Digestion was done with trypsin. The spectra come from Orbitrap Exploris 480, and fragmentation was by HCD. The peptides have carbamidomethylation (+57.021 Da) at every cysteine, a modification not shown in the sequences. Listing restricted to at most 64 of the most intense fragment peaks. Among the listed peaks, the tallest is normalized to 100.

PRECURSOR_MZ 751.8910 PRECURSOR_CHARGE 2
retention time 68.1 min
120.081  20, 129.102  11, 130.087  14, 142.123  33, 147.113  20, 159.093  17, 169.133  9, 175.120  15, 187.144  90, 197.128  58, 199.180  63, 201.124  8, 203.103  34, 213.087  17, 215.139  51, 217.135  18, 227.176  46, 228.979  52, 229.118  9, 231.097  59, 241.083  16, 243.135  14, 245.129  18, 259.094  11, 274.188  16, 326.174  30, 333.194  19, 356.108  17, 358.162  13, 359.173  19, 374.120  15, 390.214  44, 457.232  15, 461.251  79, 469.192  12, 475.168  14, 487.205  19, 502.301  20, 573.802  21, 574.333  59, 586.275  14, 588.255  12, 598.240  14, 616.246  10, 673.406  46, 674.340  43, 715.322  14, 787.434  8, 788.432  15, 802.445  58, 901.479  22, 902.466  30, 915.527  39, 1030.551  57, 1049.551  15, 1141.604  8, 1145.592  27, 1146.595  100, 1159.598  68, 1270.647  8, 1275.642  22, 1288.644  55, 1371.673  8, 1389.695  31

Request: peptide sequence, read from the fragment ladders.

For the precursor at m/z 751.8910 in charge state 2+, the neutral mass is 1501.767 Da.

The y ladder begins at 19.018 (water plus a proton) and is read from the C-terminus:
y1 147.113: +128.095 = K
y2 333.194: +186.081 = W
y3 390.214: +57.020 = G
y4 461.251: +71.037 = A
y5 574.333: +113.082 = L/I
y6 673.406: +99.073 = V
y7 802.445: +129.039 = E
y8 915.527: +113.082 = L/I
y9 1030.551: +115.024 = D
y10 1159.598: +129.047 = E
y11 1288.644: +129.046 = E
y12 1389.695: +101.051 = T
From the end of the y ladder to the whole peptide (MH+): 113.08 = L/I

b series, reading in from the N-terminus, initial value a proton (1.007):
b2 215.139: +214.132 = possibly L/I + T (order not shown)
b(n) 588.255: +373.116 = residues left unassigned

The matching sequence is ITEEDLEVIAGWK, which has a calculated mass of 1501.766 Da. The mass differences alone cannot distinguish L from I.

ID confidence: 99%
Explained peaks:
ion	m/z
y1-H2O	129.102
y1-NH3	130.087
y1	147.113
immonium W	159.093
a2	187.144
b2-H2O	197.128
internal DL-CO	201.124
internal TE-CO	203.103
internal TE-H2O	213.087
b2	215.139
internal DL	229.118
internal TE	231.097
internal EE-H2O	241.083
internal LE	243.135
internal EE	259.094
b3-H2O	326.174
y2	333.194
internal EED-H2O	356.108
internal EDL	358.162
internal EED	374.120
y3	390.214
internal DLEV	457.232
y4	461.251
internal TEED	475.168
internal EEDL	487.205
y5	574.333
b5	588.255
y6	673.406
y7	802.445
y8	915.527
y9	1030.551
y10-H2O	1141.604
y10	1159.598
y11-H2O	1270.647
y11	1288.644
y12-H2O	1371.673
y12	1389.695
Another precursor seems to contribute: LLEPFNIGDVEVR, charge 2, m/z 750.91; its peaks: y1 175.120, b2 227.176, y2 274.188, y4 502.301, y7 787.434, y8 901.479, y10 1145.592